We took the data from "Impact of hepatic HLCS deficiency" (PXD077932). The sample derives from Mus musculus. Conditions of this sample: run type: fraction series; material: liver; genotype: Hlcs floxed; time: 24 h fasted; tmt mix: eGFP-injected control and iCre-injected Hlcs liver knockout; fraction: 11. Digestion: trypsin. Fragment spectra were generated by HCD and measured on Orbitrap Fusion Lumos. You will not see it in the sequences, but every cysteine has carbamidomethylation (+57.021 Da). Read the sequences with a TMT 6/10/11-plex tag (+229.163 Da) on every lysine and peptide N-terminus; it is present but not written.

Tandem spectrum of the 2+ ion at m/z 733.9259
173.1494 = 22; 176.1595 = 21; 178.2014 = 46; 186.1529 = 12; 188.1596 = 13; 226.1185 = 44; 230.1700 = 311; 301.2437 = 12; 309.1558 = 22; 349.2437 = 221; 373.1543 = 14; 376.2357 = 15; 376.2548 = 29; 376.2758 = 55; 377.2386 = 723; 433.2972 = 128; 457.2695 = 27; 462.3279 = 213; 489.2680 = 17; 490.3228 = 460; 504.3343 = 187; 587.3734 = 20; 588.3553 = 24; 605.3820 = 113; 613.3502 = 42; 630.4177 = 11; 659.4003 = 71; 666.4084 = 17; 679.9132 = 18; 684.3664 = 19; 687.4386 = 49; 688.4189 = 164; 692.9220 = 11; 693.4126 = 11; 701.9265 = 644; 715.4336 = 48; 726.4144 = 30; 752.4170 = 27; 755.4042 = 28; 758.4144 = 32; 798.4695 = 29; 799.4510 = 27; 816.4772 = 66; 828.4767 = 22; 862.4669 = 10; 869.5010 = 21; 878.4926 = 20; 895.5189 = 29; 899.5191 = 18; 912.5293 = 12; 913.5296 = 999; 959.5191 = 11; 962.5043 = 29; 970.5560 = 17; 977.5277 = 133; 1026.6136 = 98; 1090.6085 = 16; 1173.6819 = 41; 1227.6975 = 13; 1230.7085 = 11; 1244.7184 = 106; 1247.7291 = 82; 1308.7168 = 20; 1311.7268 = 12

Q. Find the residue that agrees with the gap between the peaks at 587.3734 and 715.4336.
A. The distance between the peaks is 128.0602, which fits the residue mass of glutamine (Q), 128.0586.

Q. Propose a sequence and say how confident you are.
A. FIPQM[Oxidation]TAGK
Probability: 0.99
Alternative assignments: none

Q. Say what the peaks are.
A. 376.2758 (y1) | 433.2972 (y2) | 504.3343 (y3) | 605.3820 (y4) | 752.4170 (y5) | 977.5277 (y7) | 489.2680 (y7++) | 1090.6085 (y8) | 377.2386 (b1) | 490.3228 (b2) | 587.3734 (b3) | 715.4336 (b4) | 862.4669 (b5) | 588.3553 (y4-NH3) | 688.4189 (y5-CH4SO) | 816.4772 (y6-CH4SO) | 913.5296 (y7-CH4SO) | 959.5191 (y7-H2O) | 457.2695 (y7-CH4SO++) | 1026.6136 (y8-CH4SO) | 798.4695 (b5-CH4SO) | 899.5191 (b6-CH4SO) | 970.5560 (b7-CH4SO) | 349.2437 (a1) | 462.3279 (a2) | 687.4386 (a4) | 701.9265 (precursor-CH4SO++) | 226.1185 (internal-PQ) | 373.1543 (internal-PQM[Oxidation]) | 230.1700 (whole tag)

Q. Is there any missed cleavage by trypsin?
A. Missed sites: 0.

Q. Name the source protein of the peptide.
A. Long-chain specific acyl-CoA dehydrogenase, mitochondrial (Acadl, P51174), residues 157 to 165.